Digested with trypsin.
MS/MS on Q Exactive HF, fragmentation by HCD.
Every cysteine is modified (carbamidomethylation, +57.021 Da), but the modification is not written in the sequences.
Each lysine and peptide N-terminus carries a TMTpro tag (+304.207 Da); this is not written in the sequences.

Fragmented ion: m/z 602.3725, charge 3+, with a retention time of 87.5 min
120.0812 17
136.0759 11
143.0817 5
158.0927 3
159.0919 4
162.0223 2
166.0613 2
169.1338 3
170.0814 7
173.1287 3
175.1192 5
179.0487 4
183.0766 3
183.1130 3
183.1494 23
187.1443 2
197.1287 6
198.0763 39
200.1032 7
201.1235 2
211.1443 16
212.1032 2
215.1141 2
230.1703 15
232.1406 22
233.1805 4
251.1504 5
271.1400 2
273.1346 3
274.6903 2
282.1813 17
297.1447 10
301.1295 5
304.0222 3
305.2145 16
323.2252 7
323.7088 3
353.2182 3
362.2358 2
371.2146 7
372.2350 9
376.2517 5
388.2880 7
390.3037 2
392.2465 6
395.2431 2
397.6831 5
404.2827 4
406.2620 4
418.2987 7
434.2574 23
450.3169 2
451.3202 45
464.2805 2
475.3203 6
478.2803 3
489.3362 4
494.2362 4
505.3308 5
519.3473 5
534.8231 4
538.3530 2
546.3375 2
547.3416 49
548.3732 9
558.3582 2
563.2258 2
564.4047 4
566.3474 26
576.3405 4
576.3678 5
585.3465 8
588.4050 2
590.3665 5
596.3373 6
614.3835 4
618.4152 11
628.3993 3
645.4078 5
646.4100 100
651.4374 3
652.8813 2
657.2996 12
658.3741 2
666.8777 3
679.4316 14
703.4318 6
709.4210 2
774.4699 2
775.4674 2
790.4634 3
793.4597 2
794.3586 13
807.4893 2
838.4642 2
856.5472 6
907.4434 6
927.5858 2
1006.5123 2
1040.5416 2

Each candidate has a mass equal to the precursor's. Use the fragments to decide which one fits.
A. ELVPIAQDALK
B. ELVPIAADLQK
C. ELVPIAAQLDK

C

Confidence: 99%
Peak annotations: 451.3202 -> y1 +K, 566.3474 -> y2 +D, 679.4316 -> y3 +L, 807.4893 -> y4 +Q, 434.2574 -> b1 +E, 547.3416 -> b2 +L, 646.4100 -> b3 +V, 856.5472 -> b5 +PI, 927.5858 -> b6 +A, 790.4634 -> y4-NH3, 395.2431 -> y4-H2O 2+, 628.3993 -> b3-H2O, 406.2620 -> a1, 519.3473 -> a2, 618.4152 -> a3, 271.1400 -> int. AAQ, 282.1813 -> int. PIA, 353.2182 -> int. PIAA, 305.2145 -> tag ion